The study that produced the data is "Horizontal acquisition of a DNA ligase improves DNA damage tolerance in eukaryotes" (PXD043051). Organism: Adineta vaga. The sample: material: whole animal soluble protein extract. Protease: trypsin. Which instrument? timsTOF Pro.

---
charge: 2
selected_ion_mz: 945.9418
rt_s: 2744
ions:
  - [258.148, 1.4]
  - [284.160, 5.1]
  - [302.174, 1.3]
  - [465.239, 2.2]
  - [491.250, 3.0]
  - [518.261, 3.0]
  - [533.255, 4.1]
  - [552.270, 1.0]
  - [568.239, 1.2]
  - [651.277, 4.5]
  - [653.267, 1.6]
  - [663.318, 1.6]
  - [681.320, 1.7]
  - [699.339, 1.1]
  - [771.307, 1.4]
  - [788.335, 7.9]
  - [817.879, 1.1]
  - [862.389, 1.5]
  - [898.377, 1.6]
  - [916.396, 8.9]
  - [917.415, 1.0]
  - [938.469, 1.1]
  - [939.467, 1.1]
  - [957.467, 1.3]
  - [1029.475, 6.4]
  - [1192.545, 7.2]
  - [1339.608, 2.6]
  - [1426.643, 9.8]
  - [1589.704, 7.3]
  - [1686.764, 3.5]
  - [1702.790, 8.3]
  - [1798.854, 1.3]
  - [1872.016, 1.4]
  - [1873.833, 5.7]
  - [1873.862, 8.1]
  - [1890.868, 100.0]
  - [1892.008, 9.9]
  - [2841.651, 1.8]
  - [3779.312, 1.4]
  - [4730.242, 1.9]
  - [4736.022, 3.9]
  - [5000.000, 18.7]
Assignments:
m/z 491.250: y4
m/z 651.277: y5 +C[Carbamidomethyl]
m/z 788.335: y6 +H
m/z 916.396: y7 +Q
m/z 1029.475: y8 +L
m/z 1192.545: y9 +Y
m/z 1339.608: y10 +F
m/z 1426.643: y11 +S
m/z 1589.704: y12 +Y
m/z 1702.790: y13 +L
m/z 302.174: b3 +STL
m/z 465.239: b4 +Y
m/z 552.270: b5 +S
m/z 699.339: b6 +F
m/z 862.389: b7 +Y
m/z 258.148: y2-NH3
m/z 771.307: y6-NH3
m/z 898.377: y7-H2O
m/z 284.160: b3-H2O
m/z 681.320: b6-H2O
m/z 957.467: b8-H2O
m/z 1890.868: p
Peptide: STLYSFYLQHC[Carbamidomethyl]SEQK
Assignment confidence: 99%
PTMs: carbamidomethylation on C11 | Precursor error: +3.8 ppm | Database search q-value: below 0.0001 | Measured neutral mass: 1889.869 Da | Order not shown by the fragments: S1-T2, S12-K15